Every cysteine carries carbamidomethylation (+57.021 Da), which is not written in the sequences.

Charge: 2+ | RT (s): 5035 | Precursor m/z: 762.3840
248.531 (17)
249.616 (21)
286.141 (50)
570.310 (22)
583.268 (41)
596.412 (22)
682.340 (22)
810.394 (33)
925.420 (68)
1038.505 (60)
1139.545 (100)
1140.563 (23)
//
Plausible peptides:
#1 VGEVTLDQVYGGMR (confidence 0.99)
PTMs: none
Explained intensity: 78%
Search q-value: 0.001
Neutral mass: 1522.753 Da
Fragment annotation: 286.141 b3, 583.268 y5, 682.340 y6, 810.394 y7, 925.420 y8, 1038.505 y9, 1139.545 y10

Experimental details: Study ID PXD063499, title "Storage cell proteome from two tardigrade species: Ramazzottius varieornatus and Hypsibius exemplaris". Species in the dataset: Ramazzottius varieornatus and Hypsibius exemplaris. Experimental condition: material: storage cells; treatment: starved 48 h. Digest: trypsin. Precursors were fragmented using HCD; instrument: Orbitrap Exploris 480.